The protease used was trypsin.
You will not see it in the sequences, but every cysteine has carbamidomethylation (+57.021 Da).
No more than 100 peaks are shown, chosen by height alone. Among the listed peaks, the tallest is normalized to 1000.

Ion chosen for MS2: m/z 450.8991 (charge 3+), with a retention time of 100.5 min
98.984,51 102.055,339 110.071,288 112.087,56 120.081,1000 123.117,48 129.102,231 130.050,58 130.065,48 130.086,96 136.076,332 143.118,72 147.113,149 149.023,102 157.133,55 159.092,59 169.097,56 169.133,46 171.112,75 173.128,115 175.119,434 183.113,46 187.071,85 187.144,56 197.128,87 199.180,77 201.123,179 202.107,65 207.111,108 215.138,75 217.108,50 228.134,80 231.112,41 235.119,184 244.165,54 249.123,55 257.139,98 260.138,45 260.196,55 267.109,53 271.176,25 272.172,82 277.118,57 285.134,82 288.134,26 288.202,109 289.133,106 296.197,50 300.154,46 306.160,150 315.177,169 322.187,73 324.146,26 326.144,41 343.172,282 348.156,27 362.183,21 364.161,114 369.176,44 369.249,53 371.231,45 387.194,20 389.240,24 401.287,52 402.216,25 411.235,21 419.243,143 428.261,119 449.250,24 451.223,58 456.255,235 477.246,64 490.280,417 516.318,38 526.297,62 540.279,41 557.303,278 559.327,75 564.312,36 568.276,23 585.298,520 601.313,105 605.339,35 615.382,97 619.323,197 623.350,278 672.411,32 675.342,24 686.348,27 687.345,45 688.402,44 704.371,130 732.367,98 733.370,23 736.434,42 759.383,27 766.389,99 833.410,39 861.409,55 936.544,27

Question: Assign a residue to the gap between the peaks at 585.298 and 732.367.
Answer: The residue matching the gap of 147.069 is phenylalanine (F), residue mass 147.068.

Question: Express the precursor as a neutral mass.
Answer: The neutral mass is 1349.675 Da, from (m/z − 1.00728) × 3.

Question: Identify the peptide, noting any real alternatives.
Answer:
- RGELEFEALMR, probability 99%

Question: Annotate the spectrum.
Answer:
175.119  y1
306.160  y2
419.243  y3
490.280  y4
619.323  y5
766.389  y6
343.172  b3
456.255  b4
585.298  b5
732.367  b6
861.409  b7
289.133  y2-17
402.216  y3-17
601.313  y5-18
326.144  b3-17
568.276  b5-17
315.177  a3
428.261  a4
557.303  a5
704.371  a6
833.410  a7
348.156  int. FEA
102.055  immonium E
112.087  immonium R-17
120.081  immonium F
733.370  b6 isotope
Probably mixed in: LGELSIIPHEIK (3+, m/z 450.27): y1 147.113, b2 171.112, y2 260.196, b3 300.154, y3 389.240, y4 526.297, y5 623.350, y6 736.434, y8 936.544